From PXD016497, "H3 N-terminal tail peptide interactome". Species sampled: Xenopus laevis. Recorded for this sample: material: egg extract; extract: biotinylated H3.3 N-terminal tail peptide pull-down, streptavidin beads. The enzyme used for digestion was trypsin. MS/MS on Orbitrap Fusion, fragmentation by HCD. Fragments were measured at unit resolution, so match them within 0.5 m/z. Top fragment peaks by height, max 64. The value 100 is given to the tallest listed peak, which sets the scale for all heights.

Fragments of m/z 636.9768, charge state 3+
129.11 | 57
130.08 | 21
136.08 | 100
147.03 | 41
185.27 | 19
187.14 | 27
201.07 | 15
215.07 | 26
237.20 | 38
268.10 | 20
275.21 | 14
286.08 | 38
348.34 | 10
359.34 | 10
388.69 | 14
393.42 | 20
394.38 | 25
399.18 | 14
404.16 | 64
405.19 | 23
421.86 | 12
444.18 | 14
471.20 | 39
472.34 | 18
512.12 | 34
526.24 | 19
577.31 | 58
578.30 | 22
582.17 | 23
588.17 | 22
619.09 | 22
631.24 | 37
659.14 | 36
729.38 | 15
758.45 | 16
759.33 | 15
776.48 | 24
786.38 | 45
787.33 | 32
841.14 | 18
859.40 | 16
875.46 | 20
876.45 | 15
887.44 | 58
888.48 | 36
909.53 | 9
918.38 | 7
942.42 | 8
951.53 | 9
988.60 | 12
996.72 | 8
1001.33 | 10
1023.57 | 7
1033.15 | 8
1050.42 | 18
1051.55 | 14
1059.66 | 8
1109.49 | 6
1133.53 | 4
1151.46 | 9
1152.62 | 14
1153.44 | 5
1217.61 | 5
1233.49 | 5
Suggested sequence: RGFC[+47.9847]FVTYTGEEPVKK
How sure: strong
Not ruled out: none close
Mods: trioxidation on C4 | Elemental formula: C85H129N21O27S | Share of listed intensity explained: 43% | Taxon: Xenopus laevis | Order not shown by the fragments: R1-C4, P13-V14
Interpreted peaks: a1 or y1-H2O = 129.11, immonium Y = 136.08, y1 = 147.03, y2 = 275.21, y8²⁺ = 444.18, y4 = 471.20, b4 = 512.12, y9²⁺ = 526.24, prec-H2O³⁺ = 631.24, b5 = 659.14, y6 = 729.38, y7 = 786.38, b7 = 859.40, y8 = 887.44, y8 13C = 888.48, y9 = 1050.42, y9 13C = 1051.55, y10-H2O = 1133.53, y10 = 1151.46, y11-NH3 = 1233.49